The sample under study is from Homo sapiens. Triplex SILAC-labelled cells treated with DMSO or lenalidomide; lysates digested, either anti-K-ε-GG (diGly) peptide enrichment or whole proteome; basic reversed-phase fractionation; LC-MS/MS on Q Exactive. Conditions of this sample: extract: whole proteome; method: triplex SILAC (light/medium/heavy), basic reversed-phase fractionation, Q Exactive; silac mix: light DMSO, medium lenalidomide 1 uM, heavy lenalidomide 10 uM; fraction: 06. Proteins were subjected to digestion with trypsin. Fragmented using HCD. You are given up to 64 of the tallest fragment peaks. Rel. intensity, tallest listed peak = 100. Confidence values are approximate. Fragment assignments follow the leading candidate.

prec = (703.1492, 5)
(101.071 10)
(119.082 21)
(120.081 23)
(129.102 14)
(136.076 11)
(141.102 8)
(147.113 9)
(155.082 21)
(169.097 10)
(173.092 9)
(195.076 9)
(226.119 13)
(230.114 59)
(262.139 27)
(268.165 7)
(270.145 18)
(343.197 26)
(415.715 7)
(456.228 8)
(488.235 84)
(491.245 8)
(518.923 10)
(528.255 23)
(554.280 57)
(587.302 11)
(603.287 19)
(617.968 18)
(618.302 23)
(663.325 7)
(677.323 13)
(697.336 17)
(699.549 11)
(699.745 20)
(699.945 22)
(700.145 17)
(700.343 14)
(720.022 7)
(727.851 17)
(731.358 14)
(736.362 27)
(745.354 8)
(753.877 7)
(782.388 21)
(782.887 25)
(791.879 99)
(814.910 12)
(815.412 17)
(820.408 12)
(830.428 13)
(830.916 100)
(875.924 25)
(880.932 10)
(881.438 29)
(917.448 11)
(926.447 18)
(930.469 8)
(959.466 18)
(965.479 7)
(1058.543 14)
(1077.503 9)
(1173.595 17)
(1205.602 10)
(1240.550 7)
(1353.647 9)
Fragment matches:
| m/z | ion |
|---|---|
| 830.916 | y15^2 |
| 791.879 | b12^2 |
| 488.235 | y4 |
| 230.114 | b2 |
| 554.280 | y15^3 |
| 881.438 | y16^2 |
| 262.139 | y2 |
| 343.197 | b3 |
| 782.887 | y14^2+i |
| 875.924 | b14^2 |
| 120.081 | Imm-F |
| 528.255 | b12^3 |
| 618.302 | b15^3+i |
| 699.945 | prec-NH3^5+i |
| 155.082 | internal-PG |
| 782.388 | y14^2 |
| 699.745 | prec-NH3^5 |
| 926.447 | b15^2 |
| 959.466 | y8 |
| 270.145 | internal-PAT |
| 617.968 | b15^3 |
| 727.851 | b11^2 |
| 700.145 | prec-NH3^5+2i |
| 697.336 | y12^2 |
| 129.102 | y1-H2O |
| 1058.543 | y9 |
| 700.343 | prec-NH3^5+3i |
| 731.358 | y6 |
| 830.428 | y7 |
| 226.119 | internal-QP |
| 136.076 | Imm-Y |
| 917.448 | b15-H2O^2 |
| 699.549 | prec-H2O^5 |
| 169.097 | internal-PA |
| 1205.602 | y10 |
| 101.071 | Imm-Q |
| 173.092 | internal-AT |
| 147.113 | y1 |
| 141.102 | internal-PA-CO |
| 456.228 | internal-PGLGM |
| 268.165 | internal-PGL |
| 415.715 | y7^2 |
| 753.877 | y13^2 |
| 965.479 | y18^2 |
Call: TQLYDKQREEYQPATPGLGMFVEVKDPEDK
Confidence in the match: high, 99%
Modified residues: none
Precursor mass error: +3.4 ppm
Cleavages seen: 17 of 29
Protein: Transmembrane emp24 domain-containing protein 9 (TMED9, Q9BVK6)